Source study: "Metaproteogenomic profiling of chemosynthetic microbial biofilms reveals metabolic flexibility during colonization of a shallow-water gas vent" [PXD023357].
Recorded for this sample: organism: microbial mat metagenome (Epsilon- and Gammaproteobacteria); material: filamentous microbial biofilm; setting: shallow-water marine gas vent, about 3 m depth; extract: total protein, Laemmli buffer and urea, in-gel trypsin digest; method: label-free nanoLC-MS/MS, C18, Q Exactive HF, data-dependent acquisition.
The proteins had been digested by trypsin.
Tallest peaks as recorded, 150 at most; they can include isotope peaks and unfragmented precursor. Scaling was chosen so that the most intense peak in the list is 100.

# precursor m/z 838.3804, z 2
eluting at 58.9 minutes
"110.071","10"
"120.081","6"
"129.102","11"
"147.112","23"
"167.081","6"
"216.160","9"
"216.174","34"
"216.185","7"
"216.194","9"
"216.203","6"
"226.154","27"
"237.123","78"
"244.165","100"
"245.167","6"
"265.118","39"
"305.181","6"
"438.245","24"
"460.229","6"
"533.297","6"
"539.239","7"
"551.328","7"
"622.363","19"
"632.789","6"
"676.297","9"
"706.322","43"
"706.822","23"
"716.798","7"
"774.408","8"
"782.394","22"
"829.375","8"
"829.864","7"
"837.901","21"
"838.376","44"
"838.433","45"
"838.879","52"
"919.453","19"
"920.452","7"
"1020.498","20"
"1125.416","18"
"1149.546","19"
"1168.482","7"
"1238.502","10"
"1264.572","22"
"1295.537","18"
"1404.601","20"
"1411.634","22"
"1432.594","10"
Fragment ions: y1 (147.112), y2 (244.165), y4 (438.245), y5 (551.328), y6 (622.363), y7 (782.394), y8 (919.453), y8++ (460.229), y9 (1020.498), y10 (1149.546), y11 (1264.572), y11++ (632.789), y12 (1411.634), y12++ (706.322), b2 (265.118), b9 (1125.416), b10 (1238.502), b11 (1295.537), b12 (1432.594), b12++ (716.798), y1-H2O (129.102), y2-H2O (226.154), a2 (237.123), a12 (1404.601), parent-H2O++ (829.375), parent-NH3++ (829.864), parent++ (838.376), imm. H (110.071), imm. F (120.081), y2 M+1 (245.167), y12++ M+1 (706.822), parent++ M+1 (838.879), y8 M+1 (920.452)
Top candidate: TYFDETHC(cam)AIGHPK, almost certain
Modified residues: carbamidomethylation on C8
Matched intensity: 81%
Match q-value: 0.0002
Observed mass: 1674.746 Da
Stretches of unproven order: T1-Y2